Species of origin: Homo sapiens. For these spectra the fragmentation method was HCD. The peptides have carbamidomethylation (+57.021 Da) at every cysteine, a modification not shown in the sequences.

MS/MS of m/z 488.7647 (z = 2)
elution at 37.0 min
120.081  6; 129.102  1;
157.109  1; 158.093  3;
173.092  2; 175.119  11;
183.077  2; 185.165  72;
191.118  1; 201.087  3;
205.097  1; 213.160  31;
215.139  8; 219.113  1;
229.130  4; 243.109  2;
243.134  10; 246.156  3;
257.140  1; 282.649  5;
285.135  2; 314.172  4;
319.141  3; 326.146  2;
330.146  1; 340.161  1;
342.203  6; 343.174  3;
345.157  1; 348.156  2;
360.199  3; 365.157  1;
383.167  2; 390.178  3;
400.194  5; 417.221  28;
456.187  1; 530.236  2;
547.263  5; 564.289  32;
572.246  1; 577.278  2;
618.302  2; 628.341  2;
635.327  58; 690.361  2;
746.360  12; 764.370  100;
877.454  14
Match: VLEAFGNAR (confidence 0.99)
Molecular formula: C43H69N13O13; Intensity explained: 95%; Order not fixed by the main ion series: none
Peak identities:
120.081 imm(F)
157.109 y1-H2O
158.093 y1-NH3
173.092 internal EA-CO
175.119 y1
183.077 internal EA-H2O
185.165 a2
191.118 internal AF-CO
201.087 internal EA
205.097 internal FG
213.160 b2
215.139 internal LE-CO
219.113 internal AF
229.130 y2-NH3
243.109 internal GNA
243.134 internal LE
246.156 y2
282.649 y5++
314.172 internal LEA
319.141 internal FGN
330.146 internal EAF-H2O
342.203 b3
343.174 y3-NH3
348.156 internal EAF
360.199 y3
390.178 internal AFGN
400.194 y4-NH3
417.221 y4
547.263 y5-NH3
564.289 y5
618.302 y6-NH3
635.327 y6
746.360 y7-H2O
764.370 y7
877.454 y8